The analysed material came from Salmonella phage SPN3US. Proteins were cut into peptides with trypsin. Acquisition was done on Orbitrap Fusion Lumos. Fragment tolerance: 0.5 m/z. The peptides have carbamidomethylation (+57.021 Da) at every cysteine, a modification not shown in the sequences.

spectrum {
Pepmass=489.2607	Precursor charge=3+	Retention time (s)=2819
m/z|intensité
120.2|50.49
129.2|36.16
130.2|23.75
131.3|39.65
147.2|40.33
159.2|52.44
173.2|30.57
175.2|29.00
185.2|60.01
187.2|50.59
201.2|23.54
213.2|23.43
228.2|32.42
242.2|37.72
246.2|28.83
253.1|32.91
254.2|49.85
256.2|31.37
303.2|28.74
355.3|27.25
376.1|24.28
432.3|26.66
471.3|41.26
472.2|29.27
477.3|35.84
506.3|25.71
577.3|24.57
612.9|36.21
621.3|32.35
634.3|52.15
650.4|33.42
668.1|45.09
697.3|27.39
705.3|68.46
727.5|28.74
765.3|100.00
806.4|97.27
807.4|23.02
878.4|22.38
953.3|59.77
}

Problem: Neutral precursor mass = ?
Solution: 1464.760 Da = 3 × (m/z − 1.00728).

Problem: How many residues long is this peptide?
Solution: Residues: 13.

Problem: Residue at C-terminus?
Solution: Lysine (K).

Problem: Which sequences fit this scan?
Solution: IQASLFTASDREK - secure, 99%

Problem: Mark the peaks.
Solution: 806.4: y7, 705.3: y6, 953.3: y8, 634.3: y5, 120.2: imm F, 147.2: y1, 242.2: b2, 612.9: y11^2, 477.3: y8^2, 432.3: y3, 577.3: y10^2, 807.4: y7 M+1

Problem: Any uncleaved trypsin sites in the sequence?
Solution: 1; cleavage was missed after R11.

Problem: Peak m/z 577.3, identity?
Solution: m/z 577.3 is assigned as y10^2, that is, the last 10 residues (SLFTASDREK), charge 2+.

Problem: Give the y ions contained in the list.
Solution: y1, y3, y5, y6, y7, y8, y10 and y11.